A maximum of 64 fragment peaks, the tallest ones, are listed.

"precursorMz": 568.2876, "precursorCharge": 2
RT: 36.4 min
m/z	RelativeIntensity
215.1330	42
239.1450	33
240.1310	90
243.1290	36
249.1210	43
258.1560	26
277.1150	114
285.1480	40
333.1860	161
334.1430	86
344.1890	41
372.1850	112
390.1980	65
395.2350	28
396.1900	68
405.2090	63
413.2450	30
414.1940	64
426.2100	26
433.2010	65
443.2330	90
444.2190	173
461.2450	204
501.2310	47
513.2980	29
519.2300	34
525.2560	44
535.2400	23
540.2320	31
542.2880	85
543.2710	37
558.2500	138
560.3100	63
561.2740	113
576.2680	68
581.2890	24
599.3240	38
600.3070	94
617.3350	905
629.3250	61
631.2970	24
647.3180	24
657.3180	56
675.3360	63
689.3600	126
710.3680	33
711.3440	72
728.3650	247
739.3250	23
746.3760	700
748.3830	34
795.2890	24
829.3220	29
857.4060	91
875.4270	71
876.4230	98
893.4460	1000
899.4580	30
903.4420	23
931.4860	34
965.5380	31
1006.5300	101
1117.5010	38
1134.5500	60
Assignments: 333.1860 [y2], 461.2450 [y3], 560.3100 [y4], 617.3350 [y5], 746.3760 [y6], 893.4460 [y7], 1006.5300 [y8], 243.1290 [b2], 390.1980 [b3], 519.2300 [b4], 576.2680 [b5], 675.3360 [b6], 931.4860 [b8], 443.2330 [y3-18], 444.2190 [y3-17], 543.2710 [y4-17], 600.3070 [y5-17], 728.3650 [y6-18], 875.4270 [y7-18], 876.4230 [y7-17], 372.1850 [b3-18], 501.2310 [b4-18], 558.2500 [b5-18], 657.3180 [b6-18], 215.1330 [a2], 249.1210 [int. FE-28], 277.1150 [int. FE], 285.1480 [int. GVQ], 413.2450 [int. GVQK], 414.1940 [int. EGVQ], 433.2010 [int. FEGV]
Best match: ELFEGVQKW, probability 0.99
Elemental formula: C54H78N12O15
Share of listed intensity explained: 76%
Cleavages seen: 8 of 8
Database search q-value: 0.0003
Protein's organism: Homo sapiens
Neutral mass: 1134.561 Da
Residues whose order the peaks leave open: none

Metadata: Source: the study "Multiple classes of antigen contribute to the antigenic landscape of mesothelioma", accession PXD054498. The sample comes from Homo sapiens. Recorded for this sample: material: pleural effusion cells; clinical group: epithelioid malignant pleural mesothelioma; extract: HLA class I peptides (W6/32 immunoprecipitation). Protease: none. The instrument in this experiment was Bruker Daltonics timsTOF series.